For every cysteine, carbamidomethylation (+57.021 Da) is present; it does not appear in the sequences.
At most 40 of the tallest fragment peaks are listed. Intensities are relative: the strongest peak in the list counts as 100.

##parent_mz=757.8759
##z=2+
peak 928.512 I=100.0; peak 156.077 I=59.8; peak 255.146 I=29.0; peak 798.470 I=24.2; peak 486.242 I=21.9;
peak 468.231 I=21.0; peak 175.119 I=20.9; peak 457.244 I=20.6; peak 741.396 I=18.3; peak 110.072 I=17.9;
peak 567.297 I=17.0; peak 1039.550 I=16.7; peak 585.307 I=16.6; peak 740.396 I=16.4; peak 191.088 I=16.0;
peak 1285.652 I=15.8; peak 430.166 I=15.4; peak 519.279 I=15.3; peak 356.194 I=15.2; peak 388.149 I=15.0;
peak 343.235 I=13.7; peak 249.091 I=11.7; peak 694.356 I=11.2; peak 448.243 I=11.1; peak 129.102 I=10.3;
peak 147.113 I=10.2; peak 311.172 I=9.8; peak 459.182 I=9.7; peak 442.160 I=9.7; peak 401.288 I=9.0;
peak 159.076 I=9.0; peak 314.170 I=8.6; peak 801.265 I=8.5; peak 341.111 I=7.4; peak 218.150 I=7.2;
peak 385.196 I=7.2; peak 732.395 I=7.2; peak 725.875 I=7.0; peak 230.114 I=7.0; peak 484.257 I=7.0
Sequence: TGNDAQPVNVATEAK
Reliability: 99%
Alternatives: none in contention
Explained intensity: 34% | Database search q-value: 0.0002 | Protein match: Prephenate dehydrogenase (SRIMR7_29640, A0ABY3Z7M9) | Position in protein: 9-23 | Organism: Streptomyces rimosus | Stretches of unproven order: T1-G2, N3-D4, P7-V8, N9-V10, T12-E13
Fragment assignments: 928.512: y9, 1039.550: y10-NH3, 519.279: y5, 388.149: b4, 448.243: y4, 129.102: y1-H2O, 147.113: y1, 311.172: internal PVN, 459.182: b5, 442.160: b5-NH3, 159.076: b2, 218.150: y2, 732.395: y7

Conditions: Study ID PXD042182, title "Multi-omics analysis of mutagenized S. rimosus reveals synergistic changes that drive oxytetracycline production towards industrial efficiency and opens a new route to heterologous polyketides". organism=Streptomyces rimosus subsp. rimosus. Sample details: material: cells. The peptides result from digestion with trypsin. Spectra from Q Exactive HF. The software merged each recognised isotope cluster into one peak at charge 1.